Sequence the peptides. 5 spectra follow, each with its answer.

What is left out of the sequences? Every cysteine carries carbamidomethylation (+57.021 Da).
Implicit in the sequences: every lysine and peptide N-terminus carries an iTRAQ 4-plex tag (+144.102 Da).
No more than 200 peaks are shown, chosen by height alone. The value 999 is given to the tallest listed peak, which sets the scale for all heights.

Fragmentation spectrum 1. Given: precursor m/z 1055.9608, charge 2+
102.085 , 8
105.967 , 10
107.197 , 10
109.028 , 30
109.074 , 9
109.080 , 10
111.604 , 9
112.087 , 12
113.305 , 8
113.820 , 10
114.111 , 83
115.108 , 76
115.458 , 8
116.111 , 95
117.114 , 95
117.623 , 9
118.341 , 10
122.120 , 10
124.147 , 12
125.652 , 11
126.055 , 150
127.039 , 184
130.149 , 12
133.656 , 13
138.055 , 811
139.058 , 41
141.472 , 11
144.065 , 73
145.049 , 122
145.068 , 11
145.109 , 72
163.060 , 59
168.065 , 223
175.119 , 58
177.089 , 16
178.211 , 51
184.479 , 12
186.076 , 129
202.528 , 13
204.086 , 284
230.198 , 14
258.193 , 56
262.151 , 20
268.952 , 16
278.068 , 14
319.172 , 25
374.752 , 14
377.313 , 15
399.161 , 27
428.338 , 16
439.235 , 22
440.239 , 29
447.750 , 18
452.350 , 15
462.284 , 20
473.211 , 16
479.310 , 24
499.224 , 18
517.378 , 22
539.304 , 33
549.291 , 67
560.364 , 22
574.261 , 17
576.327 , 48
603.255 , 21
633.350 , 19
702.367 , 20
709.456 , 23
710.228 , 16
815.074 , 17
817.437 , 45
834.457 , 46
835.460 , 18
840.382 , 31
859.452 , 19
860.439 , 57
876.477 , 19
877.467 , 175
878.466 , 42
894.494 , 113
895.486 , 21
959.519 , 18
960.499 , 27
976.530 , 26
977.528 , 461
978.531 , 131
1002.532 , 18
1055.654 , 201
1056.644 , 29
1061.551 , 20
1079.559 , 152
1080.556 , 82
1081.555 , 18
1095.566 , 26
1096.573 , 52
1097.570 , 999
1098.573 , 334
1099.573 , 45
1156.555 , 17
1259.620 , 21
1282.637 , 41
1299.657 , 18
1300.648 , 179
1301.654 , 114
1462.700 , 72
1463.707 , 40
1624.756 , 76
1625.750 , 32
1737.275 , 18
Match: IFGN(+1216.42)GSR (fairly high)
PTMs: an N-glycan of composition HexNAc2Hex5 on N4
Precursor neutral mass: 2109.907 Da
Peaks accounted for: y1 +R 175.119, y2 +S 262.151, y3 +G 319.172, b1 +I 258.193, b3 +FG 462.284, b4 +N 576.327, b5 +G 633.350, y5-NH3 473.211, b6-H2O 702.367, a1 230.198, ox HexNAc fragment 138.055, ox HexNAc fragment 144.065, ox HexNAc-2H2O 168.065, ox HexNAc-H2O 186.076, ox HexNAc 204.086, Y0 2+ 447.750, Y1 2+ 549.291, Y0 894.494, Y1 1097.570, Y2 1300.648, Y3 1462.700, Y4 1624.756, imm. R-NH3 112.087, intact tag 145.109, reporter 114.111, reporter 115.108, reporter 116.111, reporter 117.114, ox HexNAc fragment isotope 139.058, ox HexNAc fragment isotope 145.068, Y1 isotope 1098.573, Y1 2nd isotope 1099.573, Y2 isotope 1301.654, Y3 isotope 1463.707, Y4 isotope 1625.750

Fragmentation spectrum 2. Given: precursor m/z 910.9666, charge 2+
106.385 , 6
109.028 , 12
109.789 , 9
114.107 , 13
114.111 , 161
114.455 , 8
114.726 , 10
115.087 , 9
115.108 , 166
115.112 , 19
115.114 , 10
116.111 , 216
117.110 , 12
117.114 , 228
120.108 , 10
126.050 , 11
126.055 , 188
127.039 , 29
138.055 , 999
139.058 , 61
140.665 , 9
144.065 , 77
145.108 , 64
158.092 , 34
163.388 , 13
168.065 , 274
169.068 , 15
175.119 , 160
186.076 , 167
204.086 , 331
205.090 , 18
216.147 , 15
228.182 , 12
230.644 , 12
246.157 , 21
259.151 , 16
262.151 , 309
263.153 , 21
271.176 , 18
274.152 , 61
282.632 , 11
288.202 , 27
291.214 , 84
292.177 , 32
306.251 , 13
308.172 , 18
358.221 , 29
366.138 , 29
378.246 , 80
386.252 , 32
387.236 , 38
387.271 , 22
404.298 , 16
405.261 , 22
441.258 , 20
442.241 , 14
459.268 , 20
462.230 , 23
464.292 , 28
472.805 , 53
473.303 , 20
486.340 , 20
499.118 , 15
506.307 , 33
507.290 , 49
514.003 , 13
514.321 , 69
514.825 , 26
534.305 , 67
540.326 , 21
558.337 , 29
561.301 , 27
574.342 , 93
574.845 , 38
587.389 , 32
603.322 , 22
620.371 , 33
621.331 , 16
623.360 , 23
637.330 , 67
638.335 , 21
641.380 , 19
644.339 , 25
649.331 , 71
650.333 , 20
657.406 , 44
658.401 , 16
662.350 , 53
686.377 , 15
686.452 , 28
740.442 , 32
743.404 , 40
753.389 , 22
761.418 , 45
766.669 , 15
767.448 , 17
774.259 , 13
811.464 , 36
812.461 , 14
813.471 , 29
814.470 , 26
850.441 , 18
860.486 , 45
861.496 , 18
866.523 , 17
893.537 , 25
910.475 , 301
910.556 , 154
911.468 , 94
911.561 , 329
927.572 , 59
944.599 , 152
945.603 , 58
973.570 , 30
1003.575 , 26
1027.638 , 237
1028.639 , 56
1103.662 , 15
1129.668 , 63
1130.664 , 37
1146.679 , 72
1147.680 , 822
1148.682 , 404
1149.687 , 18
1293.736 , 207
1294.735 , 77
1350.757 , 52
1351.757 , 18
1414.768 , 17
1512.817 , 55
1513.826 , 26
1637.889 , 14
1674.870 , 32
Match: N(+876.32)VTVVLR (fairly high)
PTMs: an N-glycan of composition HexNAc2Hex2Fuc1 on N1
Species: Mus musculus
Precursor neutral mass: 1819.919 Da
Peaks accounted for: y1 +R 175.119, y2 +L 288.202, y3 +V 387.271, y4 +V 486.340, y5 +T 587.389, y6 +V 686.452, b1 +N 259.151, b2 +V 358.221, b3 +T 459.268, b4 +V 558.337, b5 +V 657.406, y1-NH3 158.092, y2-NH3 271.176, b3-H2O 441.258, b3-NH3 442.241, b4-H2O 540.326, ox HexNAc fragment 138.055, ox HexNAc fragment 144.065, ox HexNAc-2H2O 168.065, ox HexNAc-H2O 186.076, ox HexNAc 204.086, ox HexHexNAc 366.138, Y0 2+ 472.805, Y1 2+ 574.342, Y0 944.599, Y1 1147.680, Y1+Fuc 1293.736, Y2 1350.757, Y3 1512.817, Y4 1674.870, intact tag 145.108, reporter 114.107, reporter 114.111, reporter 115.108, reporter 115.112, reporter 115.114, reporter 116.111, reporter 117.110, reporter 117.114, ox HexNAc fragment isotope 139.058, ox HexNAc-2H2O isotope 169.068, ox HexNAc isotope 205.090, Y0 2+ isotope 473.303, Y1 2+ isotope 574.845, Y0 isotope 945.603, Y1 isotope 1148.682, Y1 2nd isotope 1149.687, Y1+Fuc isotope 1294.735, Y2 isotope 1351.757, Y3 isotope 1513.826

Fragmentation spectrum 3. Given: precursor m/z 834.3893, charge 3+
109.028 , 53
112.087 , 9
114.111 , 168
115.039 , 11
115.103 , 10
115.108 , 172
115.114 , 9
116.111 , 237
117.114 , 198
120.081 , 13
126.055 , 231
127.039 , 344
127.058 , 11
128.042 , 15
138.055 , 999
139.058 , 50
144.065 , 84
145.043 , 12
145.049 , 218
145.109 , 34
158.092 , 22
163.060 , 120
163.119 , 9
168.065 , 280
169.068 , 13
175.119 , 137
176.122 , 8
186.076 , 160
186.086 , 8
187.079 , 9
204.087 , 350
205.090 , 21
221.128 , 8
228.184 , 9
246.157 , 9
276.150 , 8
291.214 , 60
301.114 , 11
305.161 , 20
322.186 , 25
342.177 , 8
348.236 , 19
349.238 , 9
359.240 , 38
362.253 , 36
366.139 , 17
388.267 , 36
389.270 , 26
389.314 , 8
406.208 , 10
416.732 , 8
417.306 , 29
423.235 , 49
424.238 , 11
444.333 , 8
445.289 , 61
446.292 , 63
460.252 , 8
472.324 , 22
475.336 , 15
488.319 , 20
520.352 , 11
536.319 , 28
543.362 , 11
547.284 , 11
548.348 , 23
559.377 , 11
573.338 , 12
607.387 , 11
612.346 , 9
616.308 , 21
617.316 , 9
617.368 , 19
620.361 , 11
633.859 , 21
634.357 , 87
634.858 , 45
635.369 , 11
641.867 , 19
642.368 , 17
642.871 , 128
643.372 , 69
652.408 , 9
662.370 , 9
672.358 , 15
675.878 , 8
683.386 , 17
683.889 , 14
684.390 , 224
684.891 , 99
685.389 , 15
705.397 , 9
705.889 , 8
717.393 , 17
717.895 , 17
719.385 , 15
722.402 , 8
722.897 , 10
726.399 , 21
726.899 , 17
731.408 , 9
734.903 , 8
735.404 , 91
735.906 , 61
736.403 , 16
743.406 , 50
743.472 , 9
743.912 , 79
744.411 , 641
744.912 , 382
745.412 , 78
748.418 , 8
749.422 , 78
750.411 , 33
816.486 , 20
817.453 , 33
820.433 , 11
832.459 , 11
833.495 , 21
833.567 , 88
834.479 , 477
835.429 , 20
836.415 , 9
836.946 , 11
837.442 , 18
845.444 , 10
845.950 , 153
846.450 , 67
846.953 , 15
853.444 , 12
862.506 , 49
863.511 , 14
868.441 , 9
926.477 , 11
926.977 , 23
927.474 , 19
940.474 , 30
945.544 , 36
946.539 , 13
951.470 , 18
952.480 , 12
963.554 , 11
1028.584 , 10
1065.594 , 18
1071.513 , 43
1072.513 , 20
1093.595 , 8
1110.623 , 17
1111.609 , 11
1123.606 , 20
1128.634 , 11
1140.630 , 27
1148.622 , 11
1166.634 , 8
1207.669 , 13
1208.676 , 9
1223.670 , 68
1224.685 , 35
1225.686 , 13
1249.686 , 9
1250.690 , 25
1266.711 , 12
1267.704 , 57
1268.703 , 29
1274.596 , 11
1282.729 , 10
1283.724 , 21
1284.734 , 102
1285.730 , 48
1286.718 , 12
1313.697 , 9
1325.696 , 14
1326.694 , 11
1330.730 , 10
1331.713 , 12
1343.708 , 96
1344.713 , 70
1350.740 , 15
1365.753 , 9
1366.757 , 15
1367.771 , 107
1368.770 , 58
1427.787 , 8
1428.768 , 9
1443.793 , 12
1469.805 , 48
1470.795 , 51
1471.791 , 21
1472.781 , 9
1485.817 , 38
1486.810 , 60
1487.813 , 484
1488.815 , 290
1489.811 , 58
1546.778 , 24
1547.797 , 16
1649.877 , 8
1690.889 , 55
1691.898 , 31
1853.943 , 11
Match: KMSN(+1216.42)ITFR (fairly high)
PTMs: an N-glycan of composition HexNAc2Hex5 on N4
Species: Mus musculus
Precursor neutral mass: 2500.146 Da
Peaks accounted for: y1 +R 175.119, y2 +F 322.186, y3 +T 423.235, y4 +I 536.319, b1 +K 417.306, b2 +M 548.348, b4 +SN 749.422, b5 +I 862.506, b6 +T 963.554, b7 +F 1110.623, y1-NH3 158.092, y2-NH3 305.161, y6-H2O 719.385, b3-H2O 617.368, b6-H2O 945.544, a3 607.387, ox HexNAc fragment 138.055, ox HexNAc fragment 144.065, ox HexNAc-2H2O 168.065, ox HexNAc-H2O 186.076, ox HexNAc 204.087, ox HexHexNAc 366.139, Y0 2+ 642.871, Y1 2+ 744.411, Y2 2+ 845.950, Y3 2+ 926.977, Y0 1284.734, Y1 1487.813, Y2 1690.889, imm. R-NH3 112.087, imm. F 120.081, intact tag 145.109, reporter 114.111, reporter 115.103, reporter 115.108, reporter 115.114, reporter 116.111, reporter 117.114, ox HexNAc fragment isotope 139.058, ox HexNAc-2H2O isotope 169.068, y1 isotope 176.122, ox HexNAc-H2O isotope 187.079, ox HexNAc isotope 205.090, y3 isotope 424.238, Y0 2+ isotope 643.372, Y1 2+ isotope 744.912, Y1 2+ 2nd isotope 745.412, Y2 2+ isotope 846.450, Y2 2+ 2nd isotope 846.953, b5 isotope 863.511, Y3 2+ isotope 927.474, b6-H2O isotope 946.539, Y0 isotope 1285.730, Y1 isotope 1488.815, Y1 2nd isotope 1489.811, Y2 isotope 1691.898

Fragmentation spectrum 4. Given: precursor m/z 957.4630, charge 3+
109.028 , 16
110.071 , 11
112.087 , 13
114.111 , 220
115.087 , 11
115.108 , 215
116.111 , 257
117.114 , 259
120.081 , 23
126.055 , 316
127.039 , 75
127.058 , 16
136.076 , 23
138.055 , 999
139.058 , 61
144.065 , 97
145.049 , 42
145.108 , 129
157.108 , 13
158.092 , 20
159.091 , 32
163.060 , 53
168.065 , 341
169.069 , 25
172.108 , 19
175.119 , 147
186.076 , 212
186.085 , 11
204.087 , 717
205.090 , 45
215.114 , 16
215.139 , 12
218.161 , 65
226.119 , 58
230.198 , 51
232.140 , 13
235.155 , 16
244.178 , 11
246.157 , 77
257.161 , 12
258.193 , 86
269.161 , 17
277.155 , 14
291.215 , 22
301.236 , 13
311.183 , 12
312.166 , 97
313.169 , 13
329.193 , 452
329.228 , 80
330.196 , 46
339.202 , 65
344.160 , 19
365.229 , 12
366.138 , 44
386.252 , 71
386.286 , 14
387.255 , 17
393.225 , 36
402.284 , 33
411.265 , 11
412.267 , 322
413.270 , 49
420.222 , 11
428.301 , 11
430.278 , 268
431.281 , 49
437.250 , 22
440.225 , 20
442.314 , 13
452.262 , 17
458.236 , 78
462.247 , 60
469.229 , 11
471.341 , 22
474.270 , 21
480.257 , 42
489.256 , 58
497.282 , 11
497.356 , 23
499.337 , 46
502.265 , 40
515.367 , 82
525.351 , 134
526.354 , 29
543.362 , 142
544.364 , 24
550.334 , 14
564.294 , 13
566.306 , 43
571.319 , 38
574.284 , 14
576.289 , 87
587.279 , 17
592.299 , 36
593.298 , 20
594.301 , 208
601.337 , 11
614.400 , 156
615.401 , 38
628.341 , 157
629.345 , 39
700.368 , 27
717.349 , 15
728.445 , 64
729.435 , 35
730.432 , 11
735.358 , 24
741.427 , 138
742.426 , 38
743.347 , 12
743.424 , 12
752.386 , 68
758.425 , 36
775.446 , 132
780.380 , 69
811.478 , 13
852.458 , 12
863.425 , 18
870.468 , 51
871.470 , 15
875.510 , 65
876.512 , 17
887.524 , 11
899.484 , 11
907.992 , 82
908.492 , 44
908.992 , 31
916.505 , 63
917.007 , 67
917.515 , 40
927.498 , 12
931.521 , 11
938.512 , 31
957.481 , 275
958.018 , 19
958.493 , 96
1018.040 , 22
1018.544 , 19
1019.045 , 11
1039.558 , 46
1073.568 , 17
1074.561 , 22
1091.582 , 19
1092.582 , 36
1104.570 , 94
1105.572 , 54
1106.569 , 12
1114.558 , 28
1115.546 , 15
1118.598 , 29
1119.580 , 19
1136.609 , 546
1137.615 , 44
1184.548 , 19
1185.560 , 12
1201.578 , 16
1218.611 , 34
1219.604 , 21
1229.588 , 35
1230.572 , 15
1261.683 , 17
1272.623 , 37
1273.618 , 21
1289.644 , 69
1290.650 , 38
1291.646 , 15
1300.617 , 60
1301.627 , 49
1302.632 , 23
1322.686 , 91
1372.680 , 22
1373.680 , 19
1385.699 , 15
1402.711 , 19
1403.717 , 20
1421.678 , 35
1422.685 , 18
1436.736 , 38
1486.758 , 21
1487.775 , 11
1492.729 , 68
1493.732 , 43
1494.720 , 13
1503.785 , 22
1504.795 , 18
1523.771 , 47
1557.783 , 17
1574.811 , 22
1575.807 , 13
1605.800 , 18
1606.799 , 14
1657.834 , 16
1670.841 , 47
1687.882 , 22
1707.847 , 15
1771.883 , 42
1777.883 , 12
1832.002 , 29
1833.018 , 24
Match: LATIANFSELGLEPGR carrying about 1038 Da of N-glycan of unsettled composition (fairly high)
Precursor neutral mass: 2869.367 Da
Peaks accounted for: y1 +R 175.119, y3 +PG 329.193, y4 +E 458.236, y5 +L 571.319, y6 +G 628.341, y7 +L 741.427, y8 +E 870.468, y10 +FS 1104.570, y11 +N 1218.611, y12 +A 1289.644, y14 +TI 1503.785, y14 2+ 752.386, y15 +A 1574.811, b1 +L 258.193, b2 +A 329.228, b3 +T 430.278, b4 +I 543.362, b5 +A 614.400, b6 +N 728.445, b7 +F 875.510, b9 +SE 1091.582, y1-H2O 157.108, y1-NH3 158.092, y3-H2O 311.183, y3-NH3 312.166, y4-H2O 440.225, y12-NH3 1272.623, y14-NH3 1486.758, b3-H2O 412.267, b4-H2O 525.351, b9-NH3 1074.561, a1 230.198, a3 402.284, a4 515.367, ox HexNAc fragment 138.055, ox HexNAc fragment 144.065, ox HexNAc-2H2O 168.065, ox HexNAc-H2O 186.076, ox HexNAc 204.087, ox HexHexNAc 366.138, Y0 2+ 916.505, Y1 2+ 1018.040, Y2 2+ 1119.580, Y0 1832.002, internal TI 215.139, imm. R-NH3 112.087, imm. F 120.081, intact tag 145.108, reporter 114.111, reporter 115.108, reporter 116.111, reporter 117.114, ox HexNAc fragment isotope 139.058, ox HexNAc-2H2O isotope 169.069, ox HexNAc isotope 205.090, y3-NH3 isotope 313.169, y3 isotope 330.196, b3-H2O isotope 413.270, b3 isotope 431.281, b4-H2O isotope 526.354, b4 isotope 544.364, b5 isotope 615.401, y6 isotope 629.345, y7 isotope 742.426, y7 2nd isotope 743.424, y8 isotope 871.470, b7 isotope 876.512, Y0 2+ isotope 917.007, Y0 2+ 2nd isotope 917.515, Y1 2+ isotope 1018.544, Y1 2+ 2nd isotope 1019.045, y10 isotope 1105.572, y10 2nd isotope 1106.569, y11 isotope 1219.604, y12-NH3 isotope 1273.618, y12 isotope 1290.650, y12 2nd isotope 1291.646, y14 isotope 1504.795, y15 isotope 1575.807, Y0 isotope 1833.018

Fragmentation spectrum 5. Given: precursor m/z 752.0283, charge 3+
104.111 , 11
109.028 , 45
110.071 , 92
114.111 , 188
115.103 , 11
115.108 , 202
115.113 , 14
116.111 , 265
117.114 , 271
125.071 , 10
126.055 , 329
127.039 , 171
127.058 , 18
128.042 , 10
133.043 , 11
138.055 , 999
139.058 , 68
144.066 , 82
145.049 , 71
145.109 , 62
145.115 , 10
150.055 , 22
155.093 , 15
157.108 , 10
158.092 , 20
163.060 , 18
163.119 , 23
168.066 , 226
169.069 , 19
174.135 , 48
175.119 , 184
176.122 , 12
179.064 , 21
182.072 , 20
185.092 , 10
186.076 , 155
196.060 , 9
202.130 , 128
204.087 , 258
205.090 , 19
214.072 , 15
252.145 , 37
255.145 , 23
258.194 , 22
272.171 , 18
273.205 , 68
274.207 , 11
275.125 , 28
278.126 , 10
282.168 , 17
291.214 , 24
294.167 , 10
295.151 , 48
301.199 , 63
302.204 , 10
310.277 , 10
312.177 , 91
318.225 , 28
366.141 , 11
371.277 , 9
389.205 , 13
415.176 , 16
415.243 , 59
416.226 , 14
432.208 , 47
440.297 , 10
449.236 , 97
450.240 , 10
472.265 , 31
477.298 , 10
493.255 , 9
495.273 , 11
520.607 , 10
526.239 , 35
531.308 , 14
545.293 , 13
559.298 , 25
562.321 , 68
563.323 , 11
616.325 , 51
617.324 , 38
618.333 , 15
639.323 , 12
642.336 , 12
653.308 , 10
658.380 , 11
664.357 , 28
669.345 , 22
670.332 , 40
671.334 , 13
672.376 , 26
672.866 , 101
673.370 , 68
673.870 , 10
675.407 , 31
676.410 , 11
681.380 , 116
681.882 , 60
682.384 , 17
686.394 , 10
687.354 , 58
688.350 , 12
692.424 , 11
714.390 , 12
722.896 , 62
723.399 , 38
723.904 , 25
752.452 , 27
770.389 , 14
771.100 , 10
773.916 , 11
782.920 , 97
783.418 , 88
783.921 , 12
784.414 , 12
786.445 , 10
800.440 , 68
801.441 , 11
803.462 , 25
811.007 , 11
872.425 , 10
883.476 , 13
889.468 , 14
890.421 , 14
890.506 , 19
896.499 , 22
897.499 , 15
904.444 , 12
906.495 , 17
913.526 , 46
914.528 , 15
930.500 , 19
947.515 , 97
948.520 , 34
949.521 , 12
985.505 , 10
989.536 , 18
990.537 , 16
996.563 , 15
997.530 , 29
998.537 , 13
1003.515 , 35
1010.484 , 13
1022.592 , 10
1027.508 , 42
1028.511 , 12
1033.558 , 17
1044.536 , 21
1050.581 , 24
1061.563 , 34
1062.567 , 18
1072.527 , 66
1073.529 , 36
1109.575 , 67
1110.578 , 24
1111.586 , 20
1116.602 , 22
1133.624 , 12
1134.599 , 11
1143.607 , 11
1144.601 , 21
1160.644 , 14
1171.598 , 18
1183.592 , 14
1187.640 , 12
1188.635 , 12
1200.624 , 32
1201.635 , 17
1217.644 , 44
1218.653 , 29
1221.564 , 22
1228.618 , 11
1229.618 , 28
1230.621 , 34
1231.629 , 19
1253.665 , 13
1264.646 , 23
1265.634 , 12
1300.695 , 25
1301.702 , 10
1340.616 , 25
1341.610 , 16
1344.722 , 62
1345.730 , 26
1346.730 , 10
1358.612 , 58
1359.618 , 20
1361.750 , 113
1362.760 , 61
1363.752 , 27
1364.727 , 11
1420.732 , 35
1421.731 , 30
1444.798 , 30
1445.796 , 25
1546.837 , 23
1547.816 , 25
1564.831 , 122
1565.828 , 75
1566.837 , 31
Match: GVN(+892.32)GSQLLHHR (fairly high)
PTMs: an N-glycan of composition HexNAc2Hex3 on N3
Species: Mus musculus
Precursor neutral mass: 2253.063 Da
Peaks accounted for: y1 +R 175.119, y2 +H 312.177, y3 +H 449.236, y4 +L 562.321, y5 +L 675.407, y6 +Q 803.462, y7 +S 890.506, y8 +G 947.515, y9 +N 1061.563, y10 +V 1160.644, b1 +G 202.130, b2 +V 301.199, b3 +N 415.243, b4 +G 472.265, b5 +S 559.298, b6 +Q 687.354, b7 +L 800.440, b8 +L 913.526, b9 +H 1050.581, y1-H2O 157.108, y1-NH3 158.092, y2-H2O 294.167, y2-NH3 295.151, y3-NH3 432.208, y4-NH3 545.293, y8-NH3 930.500, y9-NH3 1044.536, b6-H2O 669.345, b6-NH3 670.332, b8-NH3 896.499, b9-NH3 1033.558, a1 174.135, a2 273.205, a9 1022.592, ox HexNAc fragment 138.055, ox HexNAc fragment 144.066, ox HexNAc-2H2O 168.066, ox HexNAc-H2O 186.076, ox HexNAc 204.087, Y0 2+ 681.380, Y1 2+ 782.920, Y0 1361.750, Y1 1564.831, internal HH 275.125, imm. H 110.071, intact tag 145.109, reporter 114.111, reporter 115.103, reporter 115.108, reporter 115.113, reporter 116.111, reporter 117.114, ox HexNAc fragment isotope 139.058, ox HexNAc-2H2O isotope 169.069, y1 isotope 176.122, ox HexNAc isotope 205.090, a2 isotope 274.207, b2 isotope 302.204, y3 isotope 450.240, y4 isotope 563.323, b6-NH3 isotope 671.334, y5 isotope 676.410, Y0 2+ isotope 681.882, Y0 2+ 2nd isotope 682.384, Y1 2+ isotope 783.418, Y1 2+ 2nd isotope 783.921, b7 isotope 801.441, b8-NH3 isotope 897.499, b8 isotope 914.528, y8 isotope 948.520, y8 2nd isotope 949.521, y9 isotope 1062.567, Y0 isotope 1362.760, Y0 2nd isotope 1363.752, Y1 isotope 1565.828, Y1 2nd isotope 1566.837

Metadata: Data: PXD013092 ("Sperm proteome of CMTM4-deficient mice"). The biological source of the sample is Mus musculus. The sample: material: sperm; itraq mix: Cmtm4 knockout and wild type. Enzyme used for proteolysis: trypsin. What were the spectra measured on? Q Exactive.